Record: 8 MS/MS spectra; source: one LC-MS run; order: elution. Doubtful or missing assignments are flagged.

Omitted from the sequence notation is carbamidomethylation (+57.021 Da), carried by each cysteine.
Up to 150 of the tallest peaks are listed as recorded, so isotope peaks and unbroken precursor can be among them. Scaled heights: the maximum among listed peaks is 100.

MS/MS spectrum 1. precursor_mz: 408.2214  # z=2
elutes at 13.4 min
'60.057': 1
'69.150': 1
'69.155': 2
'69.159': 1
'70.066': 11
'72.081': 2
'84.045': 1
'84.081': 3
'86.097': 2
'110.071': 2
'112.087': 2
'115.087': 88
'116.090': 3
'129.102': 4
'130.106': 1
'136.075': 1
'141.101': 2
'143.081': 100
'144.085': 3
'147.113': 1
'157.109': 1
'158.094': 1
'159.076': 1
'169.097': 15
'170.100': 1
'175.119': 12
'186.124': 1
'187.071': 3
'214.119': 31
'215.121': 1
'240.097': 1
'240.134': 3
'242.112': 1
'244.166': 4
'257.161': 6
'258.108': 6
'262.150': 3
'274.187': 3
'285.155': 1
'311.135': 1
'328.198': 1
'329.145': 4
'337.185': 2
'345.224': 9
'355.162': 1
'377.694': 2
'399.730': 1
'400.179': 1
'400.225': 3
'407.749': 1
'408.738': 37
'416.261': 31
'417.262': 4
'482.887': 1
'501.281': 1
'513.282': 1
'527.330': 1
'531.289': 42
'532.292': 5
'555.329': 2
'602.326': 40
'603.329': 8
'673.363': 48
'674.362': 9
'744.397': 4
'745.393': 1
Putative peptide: AAAAPASTR
Est. probability: 85%
Next best: other (15%)
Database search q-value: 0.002
Order taken from the database: P5-T8
What each peak is: 70.07 Imm-P | 112.09 Imm-R-NH3 | 115.09 a2 | 116.09 a2 M+1 | 141.10 internal AP-CO | 143.08 b2 | 144.09 b2 M+1 | 157.11 y1-H2O | 158.09 y1-NH3 | 159.08 internal AS | 169.10 internal AP | 170.10 internal AP M+1 | 175.12 y1 | 186.12 a3 | 214.12 b3 | 215.12 b3 M+1 | 240.13 internal AAP | 257.16 a4 | 285.16 b4 | 337.19 y7²⁺ | 513.28 y5-H2O | 531.29 y5 | 532.29 y5 M+1 | 602.33 y6 | 603.33 y6 M+1 | 673.36 y7 | 674.36 y7 M+1 | 744.40 y8 | 745.39 y8 M+1

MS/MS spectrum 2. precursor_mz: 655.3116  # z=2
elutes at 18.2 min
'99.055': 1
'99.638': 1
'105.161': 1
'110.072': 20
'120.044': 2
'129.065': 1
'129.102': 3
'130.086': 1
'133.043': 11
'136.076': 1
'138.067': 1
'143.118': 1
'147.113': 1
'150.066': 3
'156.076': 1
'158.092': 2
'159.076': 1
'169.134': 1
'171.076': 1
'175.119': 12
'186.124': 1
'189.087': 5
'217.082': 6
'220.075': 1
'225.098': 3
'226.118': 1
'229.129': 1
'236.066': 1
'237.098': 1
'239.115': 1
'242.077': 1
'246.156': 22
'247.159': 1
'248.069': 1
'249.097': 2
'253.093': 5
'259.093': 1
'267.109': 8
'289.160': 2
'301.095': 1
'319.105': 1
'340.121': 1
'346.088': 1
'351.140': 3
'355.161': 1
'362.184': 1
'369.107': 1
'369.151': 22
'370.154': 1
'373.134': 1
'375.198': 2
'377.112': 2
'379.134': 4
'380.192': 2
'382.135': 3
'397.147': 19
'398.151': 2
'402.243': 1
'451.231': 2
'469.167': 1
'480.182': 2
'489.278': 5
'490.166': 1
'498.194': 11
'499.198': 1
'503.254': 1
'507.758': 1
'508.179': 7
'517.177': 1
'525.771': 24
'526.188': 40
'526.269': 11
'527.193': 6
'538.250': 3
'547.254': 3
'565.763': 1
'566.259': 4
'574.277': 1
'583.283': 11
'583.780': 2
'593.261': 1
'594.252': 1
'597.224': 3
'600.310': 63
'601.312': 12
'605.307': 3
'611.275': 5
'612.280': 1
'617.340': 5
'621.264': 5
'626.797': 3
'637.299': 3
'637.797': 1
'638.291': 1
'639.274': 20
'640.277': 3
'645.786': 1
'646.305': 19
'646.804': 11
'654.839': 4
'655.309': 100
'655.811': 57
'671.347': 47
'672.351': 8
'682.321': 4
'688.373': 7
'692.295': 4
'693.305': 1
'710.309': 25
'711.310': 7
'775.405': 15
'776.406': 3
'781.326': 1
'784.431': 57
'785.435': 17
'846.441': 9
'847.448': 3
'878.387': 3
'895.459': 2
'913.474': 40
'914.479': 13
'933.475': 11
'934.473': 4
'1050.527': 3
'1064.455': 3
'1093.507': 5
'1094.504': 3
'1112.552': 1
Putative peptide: none found

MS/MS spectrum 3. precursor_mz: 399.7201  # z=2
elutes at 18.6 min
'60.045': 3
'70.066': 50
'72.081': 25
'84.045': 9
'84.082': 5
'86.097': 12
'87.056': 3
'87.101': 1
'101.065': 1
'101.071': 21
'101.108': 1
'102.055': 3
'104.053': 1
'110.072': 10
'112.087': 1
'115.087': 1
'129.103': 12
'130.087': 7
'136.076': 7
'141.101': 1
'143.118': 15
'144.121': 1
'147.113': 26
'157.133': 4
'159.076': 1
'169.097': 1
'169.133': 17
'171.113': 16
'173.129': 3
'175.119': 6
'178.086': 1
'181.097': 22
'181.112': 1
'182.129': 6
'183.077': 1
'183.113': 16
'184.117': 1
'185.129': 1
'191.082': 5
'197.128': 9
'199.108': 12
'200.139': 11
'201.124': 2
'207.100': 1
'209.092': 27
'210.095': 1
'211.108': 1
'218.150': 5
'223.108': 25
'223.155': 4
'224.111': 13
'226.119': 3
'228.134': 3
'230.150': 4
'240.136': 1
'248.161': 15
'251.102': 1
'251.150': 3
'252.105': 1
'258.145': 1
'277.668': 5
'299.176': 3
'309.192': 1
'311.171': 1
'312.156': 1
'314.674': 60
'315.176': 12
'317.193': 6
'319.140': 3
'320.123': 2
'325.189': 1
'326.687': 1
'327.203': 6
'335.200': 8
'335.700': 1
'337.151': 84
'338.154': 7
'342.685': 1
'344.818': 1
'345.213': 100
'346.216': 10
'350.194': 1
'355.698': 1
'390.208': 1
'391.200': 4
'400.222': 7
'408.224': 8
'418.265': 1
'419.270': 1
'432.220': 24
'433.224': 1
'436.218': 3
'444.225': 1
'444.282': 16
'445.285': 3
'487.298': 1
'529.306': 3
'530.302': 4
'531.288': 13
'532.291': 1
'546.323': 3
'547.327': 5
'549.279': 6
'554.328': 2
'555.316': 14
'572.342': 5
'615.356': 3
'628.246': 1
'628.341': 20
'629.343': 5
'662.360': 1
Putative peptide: EPQVPTK
Est. probability: 99%
Next best: none found
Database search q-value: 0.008
Order taken from the database: none
What each peak is: 70.07 Imm-P | 72.08 Imm-V | 84.05 Imm-E-H2O | 84.08 Imm-K-NH3 | 101.07 Imm-Q | 101.11 Imm-K | 102.06 a1 | 129.10 y1-H2O | 130.09 y1-NH3 | 147.11 y1 | 169.13 internal VP-CO | 197.13 internal VP | 199.11 a2 | 200.14 internal QV-CO | 209.09 b2-H2O | 210.10 b2-H2O M+1 | 226.12 internal PQ | 228.13 internal QV | 230.15 y2-H2O | 248.16 y2 | 277.67 y5-H2O²⁺ | 325.19 internal PQV | 326.69 y6-NH3²⁺ | 327.20 y3-H2O | 335.20 y6²⁺ | 335.70 y6²⁺ M+1 | 337.15 b3-H2O | 338.15 b3-H2O M+1 | 345.21 y3 | 346.22 y3 M+1 | 436.22 b4-H2O | 444.28 y4 | 445.29 y4 M+1 | 554.33 y5-H2O | 555.32 y5-NH3 | 572.34 y5

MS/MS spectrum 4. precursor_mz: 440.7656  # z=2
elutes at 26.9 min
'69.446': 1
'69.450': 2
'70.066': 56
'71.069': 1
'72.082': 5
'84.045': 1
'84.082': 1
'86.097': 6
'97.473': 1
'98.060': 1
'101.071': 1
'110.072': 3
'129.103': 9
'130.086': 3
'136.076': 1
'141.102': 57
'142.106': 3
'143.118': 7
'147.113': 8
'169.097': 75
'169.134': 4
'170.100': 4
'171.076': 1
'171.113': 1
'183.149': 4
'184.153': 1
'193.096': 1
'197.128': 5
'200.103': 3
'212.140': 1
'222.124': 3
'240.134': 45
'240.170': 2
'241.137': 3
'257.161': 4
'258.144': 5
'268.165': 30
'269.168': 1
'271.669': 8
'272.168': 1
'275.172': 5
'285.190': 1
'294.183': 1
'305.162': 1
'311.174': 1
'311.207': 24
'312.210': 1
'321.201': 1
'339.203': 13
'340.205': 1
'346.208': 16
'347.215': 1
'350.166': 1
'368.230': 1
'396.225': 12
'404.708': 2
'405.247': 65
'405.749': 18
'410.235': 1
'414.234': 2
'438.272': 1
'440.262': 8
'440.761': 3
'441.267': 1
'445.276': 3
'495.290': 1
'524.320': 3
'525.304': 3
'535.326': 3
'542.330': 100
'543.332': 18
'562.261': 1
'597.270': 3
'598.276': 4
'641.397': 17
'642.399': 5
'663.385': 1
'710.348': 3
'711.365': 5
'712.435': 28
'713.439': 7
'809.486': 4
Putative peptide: APAPKTPAK
Est. probability: 50%
Next best: other (50%)
What each peak is: 70.07 Imm-P | 71.07 Imm-P M+1 | 84.08 Imm-K-NH3 | 129.10 y1-H2O | 130.09 y1-NH3 | 141.10 a2 | 142.11 a2 M+1 | 147.11 y1 | 169.10 b2 | 170.10 b2 M+1 | 212.14 a3 | 222.12 b3-H2O | 240.13 b3 | 241.14 b3 M+1 | 321.20 y6²⁺ | 405.25 y8²⁺ | 405.75 y8²⁺ M+1 | 495.29 internal PAPKT | 641.40 y6 | 642.40 y6 M+1 | 663.39 b7 | 712.44 y7 | 713.44 y7 M+1 | 809.49 y8

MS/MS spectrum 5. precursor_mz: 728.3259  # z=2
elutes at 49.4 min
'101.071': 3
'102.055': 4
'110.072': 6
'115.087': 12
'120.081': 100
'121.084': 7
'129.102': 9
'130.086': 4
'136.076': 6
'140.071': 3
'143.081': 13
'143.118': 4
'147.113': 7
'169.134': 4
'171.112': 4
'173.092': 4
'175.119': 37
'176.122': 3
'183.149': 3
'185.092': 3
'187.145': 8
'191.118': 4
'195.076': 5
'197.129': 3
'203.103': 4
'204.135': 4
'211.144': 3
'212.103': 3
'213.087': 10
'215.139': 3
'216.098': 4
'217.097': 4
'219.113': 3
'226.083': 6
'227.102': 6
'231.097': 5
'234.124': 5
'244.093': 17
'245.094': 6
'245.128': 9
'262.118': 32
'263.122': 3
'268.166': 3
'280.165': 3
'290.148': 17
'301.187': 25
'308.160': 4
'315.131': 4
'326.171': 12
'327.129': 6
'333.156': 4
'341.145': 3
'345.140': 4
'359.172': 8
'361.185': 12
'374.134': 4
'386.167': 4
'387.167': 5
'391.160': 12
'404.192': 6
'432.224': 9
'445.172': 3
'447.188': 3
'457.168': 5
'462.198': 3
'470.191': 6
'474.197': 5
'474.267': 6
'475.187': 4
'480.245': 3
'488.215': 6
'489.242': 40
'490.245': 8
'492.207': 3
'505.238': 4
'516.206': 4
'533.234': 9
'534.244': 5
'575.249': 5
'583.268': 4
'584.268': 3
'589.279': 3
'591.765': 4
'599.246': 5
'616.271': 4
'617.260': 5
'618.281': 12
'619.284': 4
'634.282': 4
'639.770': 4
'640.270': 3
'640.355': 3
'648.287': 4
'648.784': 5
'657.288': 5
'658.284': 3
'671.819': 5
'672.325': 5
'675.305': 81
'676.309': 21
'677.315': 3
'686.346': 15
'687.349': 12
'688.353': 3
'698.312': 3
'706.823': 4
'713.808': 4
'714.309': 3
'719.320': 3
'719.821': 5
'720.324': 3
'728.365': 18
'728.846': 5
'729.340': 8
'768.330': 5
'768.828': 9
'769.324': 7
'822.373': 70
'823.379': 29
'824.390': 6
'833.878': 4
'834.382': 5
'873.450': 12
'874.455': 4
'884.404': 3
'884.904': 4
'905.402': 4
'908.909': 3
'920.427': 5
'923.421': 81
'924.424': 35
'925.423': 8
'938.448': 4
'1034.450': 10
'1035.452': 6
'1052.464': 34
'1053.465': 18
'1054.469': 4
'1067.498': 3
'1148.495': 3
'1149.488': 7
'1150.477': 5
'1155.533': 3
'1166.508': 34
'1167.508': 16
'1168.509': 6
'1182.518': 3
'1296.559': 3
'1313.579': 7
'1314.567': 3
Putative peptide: unknown
A peptide near this m/z would explain some peaks: LPENEPGSSIMPGK [z=2] - 147.11 y1 | 204.14 y2 | 211.14 b2 | 301.19 y3 | 432.22 y4 | 583.27 b5 | 873.45 y9 | 1155.53 b11

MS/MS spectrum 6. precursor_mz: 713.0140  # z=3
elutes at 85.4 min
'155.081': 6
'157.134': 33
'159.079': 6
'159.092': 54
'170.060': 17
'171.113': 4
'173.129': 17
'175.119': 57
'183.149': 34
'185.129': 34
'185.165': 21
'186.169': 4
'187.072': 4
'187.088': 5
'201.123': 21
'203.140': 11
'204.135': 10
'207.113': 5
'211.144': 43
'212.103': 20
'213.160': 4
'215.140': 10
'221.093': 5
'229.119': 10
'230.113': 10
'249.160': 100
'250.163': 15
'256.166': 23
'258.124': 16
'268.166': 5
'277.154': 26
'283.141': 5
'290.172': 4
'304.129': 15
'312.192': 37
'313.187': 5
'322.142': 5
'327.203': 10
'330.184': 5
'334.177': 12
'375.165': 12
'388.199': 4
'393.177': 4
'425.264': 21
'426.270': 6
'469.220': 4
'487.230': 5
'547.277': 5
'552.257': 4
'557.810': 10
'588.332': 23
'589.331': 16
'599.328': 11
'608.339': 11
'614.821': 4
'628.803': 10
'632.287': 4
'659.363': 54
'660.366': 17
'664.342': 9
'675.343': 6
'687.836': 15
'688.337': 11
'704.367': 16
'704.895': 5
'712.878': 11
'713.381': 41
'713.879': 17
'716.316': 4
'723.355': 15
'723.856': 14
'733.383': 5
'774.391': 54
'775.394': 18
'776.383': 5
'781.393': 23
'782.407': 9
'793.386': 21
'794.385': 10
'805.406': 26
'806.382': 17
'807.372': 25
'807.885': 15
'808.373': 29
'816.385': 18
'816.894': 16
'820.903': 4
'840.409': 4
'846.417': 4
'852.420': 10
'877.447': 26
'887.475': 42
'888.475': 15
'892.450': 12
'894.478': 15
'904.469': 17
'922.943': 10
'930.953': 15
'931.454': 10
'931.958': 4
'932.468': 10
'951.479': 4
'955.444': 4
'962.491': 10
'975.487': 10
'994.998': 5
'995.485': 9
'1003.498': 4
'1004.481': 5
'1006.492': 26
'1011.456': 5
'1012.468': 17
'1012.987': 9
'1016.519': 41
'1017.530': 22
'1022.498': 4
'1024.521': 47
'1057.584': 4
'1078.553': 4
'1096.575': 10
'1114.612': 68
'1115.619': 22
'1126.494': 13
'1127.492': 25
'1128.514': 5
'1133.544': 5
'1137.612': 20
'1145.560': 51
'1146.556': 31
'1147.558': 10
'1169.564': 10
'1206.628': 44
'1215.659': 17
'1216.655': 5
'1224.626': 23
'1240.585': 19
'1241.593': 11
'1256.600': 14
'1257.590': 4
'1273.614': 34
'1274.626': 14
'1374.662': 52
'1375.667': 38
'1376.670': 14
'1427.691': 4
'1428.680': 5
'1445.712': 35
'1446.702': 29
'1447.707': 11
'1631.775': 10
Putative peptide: no reliable match

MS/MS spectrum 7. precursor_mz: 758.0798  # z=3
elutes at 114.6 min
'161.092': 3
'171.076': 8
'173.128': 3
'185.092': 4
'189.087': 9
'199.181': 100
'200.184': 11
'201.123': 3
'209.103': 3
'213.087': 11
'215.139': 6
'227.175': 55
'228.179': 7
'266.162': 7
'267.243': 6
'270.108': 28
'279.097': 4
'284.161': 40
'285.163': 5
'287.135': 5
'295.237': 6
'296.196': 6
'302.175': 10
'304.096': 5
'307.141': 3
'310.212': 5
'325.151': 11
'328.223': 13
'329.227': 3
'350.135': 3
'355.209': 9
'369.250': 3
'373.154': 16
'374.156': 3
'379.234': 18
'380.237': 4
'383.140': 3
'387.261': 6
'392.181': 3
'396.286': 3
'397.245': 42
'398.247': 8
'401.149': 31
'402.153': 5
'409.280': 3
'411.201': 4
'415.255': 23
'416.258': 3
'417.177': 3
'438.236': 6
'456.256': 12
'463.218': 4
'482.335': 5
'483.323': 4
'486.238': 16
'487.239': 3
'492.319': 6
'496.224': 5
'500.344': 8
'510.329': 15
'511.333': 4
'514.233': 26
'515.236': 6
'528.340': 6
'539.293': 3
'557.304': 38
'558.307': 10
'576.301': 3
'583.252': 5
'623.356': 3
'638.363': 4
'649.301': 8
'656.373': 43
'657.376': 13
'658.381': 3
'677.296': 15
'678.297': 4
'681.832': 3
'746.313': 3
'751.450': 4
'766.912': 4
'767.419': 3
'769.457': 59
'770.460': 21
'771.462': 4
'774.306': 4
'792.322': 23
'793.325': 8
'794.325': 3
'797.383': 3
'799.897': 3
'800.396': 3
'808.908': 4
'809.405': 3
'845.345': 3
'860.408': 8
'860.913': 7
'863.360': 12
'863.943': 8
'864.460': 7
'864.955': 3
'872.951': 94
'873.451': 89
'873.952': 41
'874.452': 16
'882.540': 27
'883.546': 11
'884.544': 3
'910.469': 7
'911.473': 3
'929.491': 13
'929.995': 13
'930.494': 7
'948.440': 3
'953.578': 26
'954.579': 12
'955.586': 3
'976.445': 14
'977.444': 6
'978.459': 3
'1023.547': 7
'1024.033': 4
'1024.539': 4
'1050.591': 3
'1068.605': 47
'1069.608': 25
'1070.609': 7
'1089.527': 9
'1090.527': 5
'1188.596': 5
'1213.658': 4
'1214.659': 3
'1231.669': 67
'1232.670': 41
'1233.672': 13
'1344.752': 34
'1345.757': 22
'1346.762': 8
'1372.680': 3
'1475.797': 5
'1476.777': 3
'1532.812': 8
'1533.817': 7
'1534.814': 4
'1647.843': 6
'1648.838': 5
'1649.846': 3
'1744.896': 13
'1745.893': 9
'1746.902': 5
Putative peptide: no peptide assigned

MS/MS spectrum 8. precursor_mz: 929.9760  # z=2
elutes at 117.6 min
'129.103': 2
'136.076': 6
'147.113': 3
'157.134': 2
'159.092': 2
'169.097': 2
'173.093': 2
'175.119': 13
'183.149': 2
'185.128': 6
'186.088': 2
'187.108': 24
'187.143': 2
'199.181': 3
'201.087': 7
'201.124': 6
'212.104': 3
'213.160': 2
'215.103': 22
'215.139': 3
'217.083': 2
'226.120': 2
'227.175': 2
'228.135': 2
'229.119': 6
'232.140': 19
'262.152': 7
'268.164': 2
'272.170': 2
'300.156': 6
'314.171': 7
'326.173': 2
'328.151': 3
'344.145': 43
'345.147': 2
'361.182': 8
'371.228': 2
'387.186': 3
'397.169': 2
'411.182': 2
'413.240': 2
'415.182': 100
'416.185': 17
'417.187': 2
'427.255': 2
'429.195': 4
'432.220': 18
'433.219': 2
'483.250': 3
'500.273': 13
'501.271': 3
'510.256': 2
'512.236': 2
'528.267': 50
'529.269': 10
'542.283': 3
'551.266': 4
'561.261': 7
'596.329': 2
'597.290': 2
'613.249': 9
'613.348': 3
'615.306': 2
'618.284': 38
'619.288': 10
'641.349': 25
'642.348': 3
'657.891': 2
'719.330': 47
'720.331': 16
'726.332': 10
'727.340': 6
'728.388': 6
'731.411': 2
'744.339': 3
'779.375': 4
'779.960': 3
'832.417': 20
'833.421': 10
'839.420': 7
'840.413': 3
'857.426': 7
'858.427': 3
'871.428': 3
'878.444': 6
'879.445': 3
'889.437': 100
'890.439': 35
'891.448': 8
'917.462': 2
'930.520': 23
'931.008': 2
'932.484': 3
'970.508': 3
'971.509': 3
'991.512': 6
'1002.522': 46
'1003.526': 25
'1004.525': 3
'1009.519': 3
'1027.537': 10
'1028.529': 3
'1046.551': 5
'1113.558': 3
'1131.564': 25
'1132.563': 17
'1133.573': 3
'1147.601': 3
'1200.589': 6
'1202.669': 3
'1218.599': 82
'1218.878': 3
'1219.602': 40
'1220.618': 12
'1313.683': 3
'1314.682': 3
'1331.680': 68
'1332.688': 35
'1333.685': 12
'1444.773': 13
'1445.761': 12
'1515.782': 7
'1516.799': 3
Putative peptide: unassigned

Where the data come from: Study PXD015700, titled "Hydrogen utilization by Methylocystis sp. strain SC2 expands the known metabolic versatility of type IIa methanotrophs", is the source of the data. Sample: Methylocystis hydrogenophila. Cell pellets lysed by sonication in 2% sodium deoxycholate with TCEP at 95 °C, alkylated with iodoacetamide, digested with LysC and trypsin, SDC removed with TFA, C18 desalted; label-free LC-MS/MS on Q Exactive. Experimental condition: strain: SC2; material: cells. Protein cleavage by trypsin. Spectra were acquired on Q Exactive.